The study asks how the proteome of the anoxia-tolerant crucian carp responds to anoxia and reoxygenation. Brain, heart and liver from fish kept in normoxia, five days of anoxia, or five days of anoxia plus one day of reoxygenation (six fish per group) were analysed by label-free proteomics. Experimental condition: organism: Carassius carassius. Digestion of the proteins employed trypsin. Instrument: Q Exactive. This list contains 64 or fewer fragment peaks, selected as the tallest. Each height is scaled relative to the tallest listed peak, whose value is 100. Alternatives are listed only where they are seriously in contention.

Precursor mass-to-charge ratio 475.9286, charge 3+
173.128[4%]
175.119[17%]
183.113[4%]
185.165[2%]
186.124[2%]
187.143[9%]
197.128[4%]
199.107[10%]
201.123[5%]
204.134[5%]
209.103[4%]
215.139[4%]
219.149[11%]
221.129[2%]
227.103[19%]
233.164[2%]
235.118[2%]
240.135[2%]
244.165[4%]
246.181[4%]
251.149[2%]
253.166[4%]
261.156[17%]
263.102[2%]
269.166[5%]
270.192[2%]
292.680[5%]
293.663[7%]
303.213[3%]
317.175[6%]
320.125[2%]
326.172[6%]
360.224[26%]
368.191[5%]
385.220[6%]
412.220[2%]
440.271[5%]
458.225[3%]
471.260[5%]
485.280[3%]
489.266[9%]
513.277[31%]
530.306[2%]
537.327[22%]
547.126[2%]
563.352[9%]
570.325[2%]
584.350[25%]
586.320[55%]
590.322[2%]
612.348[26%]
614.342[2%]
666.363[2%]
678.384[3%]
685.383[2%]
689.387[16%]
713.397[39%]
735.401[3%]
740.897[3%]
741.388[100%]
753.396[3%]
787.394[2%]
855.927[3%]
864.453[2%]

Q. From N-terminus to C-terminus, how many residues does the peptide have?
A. It contains 14 residues.

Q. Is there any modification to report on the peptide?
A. No, there is none to report.

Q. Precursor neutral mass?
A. In daltons, 1424.764, from (m/z − 1.00728) × 3.

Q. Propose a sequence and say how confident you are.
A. LRDAGVEVPEVGGK, 99%

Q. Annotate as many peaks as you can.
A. 186.124: y2-18, 197.128: int VP, 199.107: int PE-28, 204.134: y2, 227.103: int PE, 253.166: b2-17, 261.156: y3, 270.192: b2, 293.663: y6^2, 326.172: int EVP, 360.224: y4, 368.191: b3-17, 385.220: b3, 412.220: b8-17^2, 471.260: y5-18, 485.280: a5, 489.266: y5, 513.277: b5, 584.350: a6, 586.320: y6, 612.348: b6, 685.383: y7, 713.397: a7, 741.388: b7

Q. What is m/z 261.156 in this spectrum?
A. mz=261.156; ion=y3; description=the last 3 residues (GGK), charge 1+

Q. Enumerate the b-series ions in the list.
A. b2, b3, b5, b6 and b7.

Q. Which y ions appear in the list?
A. y2, y3, y4, y5, y6 and y7.

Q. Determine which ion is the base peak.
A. For m/z 741.388, the assignment is b7: the first 7 residues (LRDAGVE), charge 1+.